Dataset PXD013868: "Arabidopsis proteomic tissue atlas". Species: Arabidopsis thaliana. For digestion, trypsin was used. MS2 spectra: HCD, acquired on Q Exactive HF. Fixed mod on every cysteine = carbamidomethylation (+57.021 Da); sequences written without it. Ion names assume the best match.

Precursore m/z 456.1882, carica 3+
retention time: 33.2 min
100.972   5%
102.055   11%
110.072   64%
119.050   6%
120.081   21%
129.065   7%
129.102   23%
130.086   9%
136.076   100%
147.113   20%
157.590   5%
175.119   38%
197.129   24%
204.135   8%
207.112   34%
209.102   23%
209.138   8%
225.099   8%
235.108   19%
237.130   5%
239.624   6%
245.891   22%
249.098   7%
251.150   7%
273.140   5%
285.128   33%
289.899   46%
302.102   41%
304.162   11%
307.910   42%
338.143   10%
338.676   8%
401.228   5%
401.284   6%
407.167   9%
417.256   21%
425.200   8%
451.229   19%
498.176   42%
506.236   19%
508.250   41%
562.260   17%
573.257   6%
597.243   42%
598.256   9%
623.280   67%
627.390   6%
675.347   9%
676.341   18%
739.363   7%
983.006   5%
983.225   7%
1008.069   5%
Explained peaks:
m/z 175.119: y1 +R
m/z 304.162: y2 +E
m/z 451.229: y3 +F
m/z 508.250: y4 +G
m/z 623.280: y5 +D
m/z 209.102: b2 +AH
m/z 338.143: b3 +E
m/z 498.176: b4 +C
m/z 597.243: b5 +V
m/z 102.055: immonium E
m/z 110.072: immonium H
m/z 120.081: immonium F
Candidates, best first:
1) AHECVM(+15.99)DGFER [0.99]
Elemental formula: C55H83N17O20S2 | Theoretical neutral mass: 1365.5442 Da | Error: -1.0 ppm | Intensity explained: 37% | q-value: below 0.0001